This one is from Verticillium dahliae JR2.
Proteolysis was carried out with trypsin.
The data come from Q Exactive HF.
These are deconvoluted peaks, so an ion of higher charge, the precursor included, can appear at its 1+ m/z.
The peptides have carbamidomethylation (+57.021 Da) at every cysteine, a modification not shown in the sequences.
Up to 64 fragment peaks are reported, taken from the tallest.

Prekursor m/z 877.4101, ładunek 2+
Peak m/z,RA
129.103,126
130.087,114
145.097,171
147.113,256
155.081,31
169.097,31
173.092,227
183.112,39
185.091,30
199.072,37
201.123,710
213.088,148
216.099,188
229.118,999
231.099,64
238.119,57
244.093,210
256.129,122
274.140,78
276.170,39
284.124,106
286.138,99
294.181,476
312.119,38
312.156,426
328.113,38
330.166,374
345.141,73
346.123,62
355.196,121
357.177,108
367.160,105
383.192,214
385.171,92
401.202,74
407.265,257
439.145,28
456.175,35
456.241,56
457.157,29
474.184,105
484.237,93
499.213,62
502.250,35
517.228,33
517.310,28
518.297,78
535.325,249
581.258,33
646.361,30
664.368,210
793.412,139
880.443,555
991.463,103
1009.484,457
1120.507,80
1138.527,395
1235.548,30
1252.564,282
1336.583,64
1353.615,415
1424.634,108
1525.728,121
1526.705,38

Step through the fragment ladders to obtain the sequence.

Since the precursor at m/z 877.4101 has charge 2+, its neutral mass is 1752.806 Da.

We read the y series from the C-terminus, starting from water plus a proton (19.018):
y1 147.113: +128.095 = K
y2 294.181: +147.068 = F
y3 407.265: +113.084 = L/I
y4 535.325: +128.060 = Q
y5 664.368: +129.043 = E
y6 793.412: +129.044 = E
y7 880.443: +87.031 = S
y8 1009.484: +129.041 = E
y9 1138.527: +129.043 = E
y10 1252.564: +114.037 = N
y11 1353.615: +101.051 = T
The whole peptide (MH+) lies 400.20 above the last y ion, matching unidentified residues

From the N-terminus, the b series, with one proton (1.007) as its origin:
b2 229.118: +228.111 = a gap consistent with D + L/I, or E + V, or M + P
b3 330.166: +101.048 = T
b4 401.202: +71.036 = A
b5 502.250: +101.048 = T

The steps fix [228.111]TATNEESEEQLFK, where a mass stands for residues that they leave open. L is written for L/I.

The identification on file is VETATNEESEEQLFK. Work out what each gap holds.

228.111 = VE (calculated 228.111)
The peptide's calculated mass is 1752.805 Da.

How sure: confident, 99%
Assigned peaks: 129.103 (y1-18) | 130.087 (y1-17) | 145.097 (int(TA-28)) | 147.113 (y1) | 155.081 (int(TA-18)) | 173.092 (int(TA)) | 201.123 (a2) | 213.088 (int(ET-18)) | 216.099 (int(TN)) | 229.118 (b2) | 231.099 (int(ET)) | 244.093 (int(NE)) | 256.129 (int(TAT-18)) | 274.140 (int(TAT)) | 276.170 (y2-18) | 294.181 (y2) | 312.156 (b3-18) | 328.113 (int(EES-18)) | 330.166 (b3) | 345.141 (int(TNE)) | 346.123 (int(EES)) | 383.192 (b4-18) | 401.202 (b4) | 407.265 (y3) | 474.184 (int(TNEE)) | 484.237 (b5-18) | 502.250 (b5) | 517.310 (y4-18) | 518.297 (y4-17) | 535.325 (y4) | 646.361 (y5-18) | 664.368 (y5) | 793.412 (y6) | 880.443 (y7) | 991.463 (y8-18) | 1009.484 (y8) | 1120.507 (y9-18) | 1138.527 (y9) | 1235.548 (y10-17) | 1252.564 (y10) | 1336.583 (y11-17) | 1353.615 (y11)